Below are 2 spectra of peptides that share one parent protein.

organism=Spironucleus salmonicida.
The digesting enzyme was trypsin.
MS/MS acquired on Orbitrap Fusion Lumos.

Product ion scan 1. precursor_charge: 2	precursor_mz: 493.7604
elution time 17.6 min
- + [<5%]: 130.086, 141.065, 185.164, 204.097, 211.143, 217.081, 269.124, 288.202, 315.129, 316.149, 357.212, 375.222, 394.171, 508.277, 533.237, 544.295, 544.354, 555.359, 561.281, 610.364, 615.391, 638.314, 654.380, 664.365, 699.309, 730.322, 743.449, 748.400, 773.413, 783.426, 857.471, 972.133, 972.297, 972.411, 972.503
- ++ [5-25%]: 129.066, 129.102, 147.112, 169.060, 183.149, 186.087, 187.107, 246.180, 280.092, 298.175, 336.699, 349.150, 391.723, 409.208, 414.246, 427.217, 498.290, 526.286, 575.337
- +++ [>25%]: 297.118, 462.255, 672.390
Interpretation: EGQPLSEVK
Certainty: high, 99%
Peak labels: 129.102 -> y1-H2O, 130.086 -> y1-NH3, 147.112 -> y1, 169.060 -> b2-H2O, 183.149 -> int(PL-CO), 186.087 -> int(GQ), 211.143 -> int(PL), 217.081 -> int(SE), 246.180 -> y2, 297.118 -> b3-H2O, 298.175 -> int(PLS), 315.129 -> b3, 316.149 -> int(SEV), 336.699 -> y6 2+, 357.212 -> y3-H2O, 375.222 -> y3, 391.723 -> y7-H2O 2+, 394.171 -> b4-H2O, 427.217 -> int(PLSE), 462.255 -> y4, 526.286 -> int(PLSEV), 575.337 -> y5, 654.380 -> y6-H2O, 672.390 -> y6, 783.426 -> y7-NH3, 857.471 -> y8

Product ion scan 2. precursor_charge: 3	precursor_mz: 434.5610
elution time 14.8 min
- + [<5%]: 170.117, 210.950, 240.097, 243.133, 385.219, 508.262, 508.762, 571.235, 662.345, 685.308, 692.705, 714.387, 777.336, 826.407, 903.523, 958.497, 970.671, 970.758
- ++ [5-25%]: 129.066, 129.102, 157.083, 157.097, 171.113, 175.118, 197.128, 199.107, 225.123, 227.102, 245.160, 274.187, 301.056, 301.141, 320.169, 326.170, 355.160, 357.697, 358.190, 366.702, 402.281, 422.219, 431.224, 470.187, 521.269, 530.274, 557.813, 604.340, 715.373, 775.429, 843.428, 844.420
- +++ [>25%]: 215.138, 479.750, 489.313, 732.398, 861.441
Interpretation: EITPEQDSKVR
Certainty: high, 99%
Peak labels: 171.113 -> int(TP-CO), 175.118 -> y1, 199.107 -> int(TP), 215.138 -> a2, 225.123 -> b2-H2O, 227.102 -> int(PE), 243.133 -> b2, 245.160 -> y4 2+, 274.187 -> y2, 320.169 -> y8 3+, 326.170 -> b3-H2O, 355.160 -> int(PEQ), 357.697 -> y6-H2O 2+, 358.190 -> y6-NH3 2+, 366.702 -> y6 2+, 402.281 -> y3, 422.219 -> y7-H2O 2+, 431.224 -> y7 2+, 470.187 -> int(PEQD), 479.750 -> y8 2+, 489.313 -> y4, 521.269 -> y9-H2O 2+, 530.274 -> y9 2+, 604.340 -> y5, 714.387 -> y6-H2O, 715.373 -> y6-NH3, 732.398 -> y6, 843.428 -> y7-H2O, 844.420 -> y7-NH3, 861.441 -> y7, 958.497 -> y8

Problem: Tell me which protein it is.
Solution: Elongation factor 2 (SS50377_15477, V6LIQ4).

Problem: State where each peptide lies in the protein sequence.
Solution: EITPEQDSKVR (602-612), EGQPLSEVK (760-768).

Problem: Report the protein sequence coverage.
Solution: The sequence coverage is 20 of 841 residues, equal to 2%.